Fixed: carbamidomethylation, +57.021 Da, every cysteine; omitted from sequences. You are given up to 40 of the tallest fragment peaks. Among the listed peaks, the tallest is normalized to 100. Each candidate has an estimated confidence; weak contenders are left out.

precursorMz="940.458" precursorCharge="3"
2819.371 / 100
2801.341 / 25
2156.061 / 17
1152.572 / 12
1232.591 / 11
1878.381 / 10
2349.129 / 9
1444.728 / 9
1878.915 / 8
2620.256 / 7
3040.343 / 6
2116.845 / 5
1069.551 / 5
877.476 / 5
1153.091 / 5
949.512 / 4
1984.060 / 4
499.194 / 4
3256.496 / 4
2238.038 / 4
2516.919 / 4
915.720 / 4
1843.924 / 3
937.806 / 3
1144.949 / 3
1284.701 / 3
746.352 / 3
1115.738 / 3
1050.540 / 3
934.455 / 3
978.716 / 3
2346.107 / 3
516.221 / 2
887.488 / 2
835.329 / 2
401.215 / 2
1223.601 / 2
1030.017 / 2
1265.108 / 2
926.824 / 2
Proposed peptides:
#1 QAGVCFGDSGSPLVCN[Deamidated]GLIHGIASFVR [0.40]
#2 none of these [0.60]
Observed mass: 2818.352 Da
Identified fragments: 1284.701: y12 | 1444.728: y13 +C | 877.476: y16^2 +PLV | 949.512: y18^2 +GS | 1050.540: y20^2 +DS | 1152.572: y22^2 +FG | 1232.591: y23^2 +C | 2620.256: y25 +GV | 516.221: b5 | 835.329: b8 +FGD | 1223.601: y23-H2O^2 | 499.194: b5-NH3 | 934.455: prec-H2O^3

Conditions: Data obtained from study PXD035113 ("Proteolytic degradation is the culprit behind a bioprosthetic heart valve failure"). The sample material stems from Homo sapiens. The protease here was trypsin. Instrument = maXis.